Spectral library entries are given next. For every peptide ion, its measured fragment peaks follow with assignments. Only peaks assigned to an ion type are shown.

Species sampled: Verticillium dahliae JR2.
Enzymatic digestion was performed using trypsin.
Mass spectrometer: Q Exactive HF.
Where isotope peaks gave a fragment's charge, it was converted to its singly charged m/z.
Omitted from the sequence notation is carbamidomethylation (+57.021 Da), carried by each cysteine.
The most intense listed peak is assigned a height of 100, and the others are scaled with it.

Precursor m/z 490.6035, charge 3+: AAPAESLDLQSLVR
[
> 115.087 17 <a2>
> 141.103 14 <int(AP-CO)>
> 143.081 11 <b2>
> 158.093 4 <y1-NH3>
> 169.098 20 <int(AP)>
> 173.092 1 <int(AE-CO)>
> 173.129 10 <int(SL-CO)>
> 175.119 30 <y1>
> 183.113 3 <int(SL-H2O)>
> 185.165 1 <int(LV-CO)>
> 201.088 2 <int(AE)>
> 201.124 17 <int(SL)>
> 213.161 2 <int(LV)>
> 229.118 5 <int(LD)>
> 240.134 5 <b3>
> 242.150 4 <int(LQ)>
> 257.162 8 <y2-NH3>
> 274.187 18 <y2>
> 298.140 32 <int(PAE)>
> 311.171 4 <b4>
> 316.149 4 <int(SLD)>
> 357.178 2 <int(DLQ)>
> 385.171 15 <int(PAES)>
> 387.272 18 <y3>
> 440.213 2 <b5>
> 445.191 2 <int(ESLD)>
> 457.275 1 <y4-NH3>
> 470.264 2 <int(LDLQ)>
> 474.305 100 <y4>
> 498.256 7 <int(PAESL)>
> 509.235 1 <b6-H2O>
> 527.245 3 <b6>
> 584.353 23 <y5-H2O>
> 585.337 26 <y5-NH3>
> 602.362 54 <y5>
> 613.283 66 <int(PAESLD)>
> 698.415 1 <y6-NH3>
> 715.446 16 <y6>
> 755.356 2 <b8>
> 813.447 1 <y7-NH3>
> 830.473 13 <y7>
> 943.548 1 <y8>
> 1030.583 3 <y9>
> 1159.631 5 <y10>
> 1230.657 3 <y11>
]
Assignment confidence: 99%

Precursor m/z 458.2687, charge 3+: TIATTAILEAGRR
[
> 112.087 1 <R-NH3 immonium>
> 145.098 2 <int(AT-CO)>
> 173.092 4 <int(AT)>
> 175.120 13 <y1>
> 187.144 100 <a2>
> 215.139 14 <b2>
> 256.128 6 <int(ATT-H2O)>
> 274.138 1 <int(ATT)>
> 286.176 2 <b3>
> 345.176 3 <int(ATTA)>
> 351.206 1 <y6^2+>
> 388.238 1 <y3>
> 407.745 1 <y7^2+>
> 570.825 4 <y11-H2O^2+>
> 571.300 2 <y5-NH3>
> 588.317 3 <y5>
> 636.373 2 <y12^2+>
> 684.379 6 <y6-NH3>
> 701.403 4 <y6>
> 797.457 2 <y7-NH3>
> 885.525 4 <y8>
> 986.571 5 <y9>
> 1087.619 12 <y10>
> 1158.659 82 <y11>
]
Assignment confidence: 99%